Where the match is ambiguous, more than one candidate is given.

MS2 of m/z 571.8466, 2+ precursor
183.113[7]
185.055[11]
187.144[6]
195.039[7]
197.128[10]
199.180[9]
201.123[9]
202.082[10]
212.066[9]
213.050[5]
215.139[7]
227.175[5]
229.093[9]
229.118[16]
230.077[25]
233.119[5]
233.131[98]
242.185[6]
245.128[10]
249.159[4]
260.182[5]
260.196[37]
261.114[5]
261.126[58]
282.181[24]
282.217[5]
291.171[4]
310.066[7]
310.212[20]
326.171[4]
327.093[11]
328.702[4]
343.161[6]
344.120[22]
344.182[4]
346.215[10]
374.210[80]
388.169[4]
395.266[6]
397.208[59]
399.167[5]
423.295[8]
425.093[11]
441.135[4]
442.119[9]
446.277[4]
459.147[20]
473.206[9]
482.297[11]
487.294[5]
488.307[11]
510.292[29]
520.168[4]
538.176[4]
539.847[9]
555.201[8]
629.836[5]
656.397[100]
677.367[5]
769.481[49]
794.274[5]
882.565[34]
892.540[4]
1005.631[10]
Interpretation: M[Oxidation]LIIPAIDIK (near certain, 99%)
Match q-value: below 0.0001 | Order not shown by the fragments: M1-L2, P5-A6, I7-D8, I9-K10
Identified fragments: 260.196 (y2), 488.307 (y4), 656.397 (y6), 328.702 (y6++), 769.481 (y7), 882.565 (y8), 261.126 (b2), 374.210 (b3), 487.294 (b4), 242.185 (y2-H2O), 197.128 (b2-CH4SO), 310.212 (b3-CH4SO), 423.295 (b4-CH4SO), 233.131 (a2), 346.215 (a3), 539.847 (precursor-CH4SO++), 199.180 (internal-LI-CO), 201.123 (internal-ID-CO), 227.175 (internal-LI), 229.118 (internal-ID), 282.181 (internal-IPA), 395.266 (internal-IIPA), 397.208 (internal-PAID), 510.292 (internal-PAIDI)

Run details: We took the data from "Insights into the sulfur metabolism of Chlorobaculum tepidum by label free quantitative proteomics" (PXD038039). The sample material stems from Chlorobaculum tepidum TLS. The proteins underwent trypsin digestion. Fragmentation mode: HCD.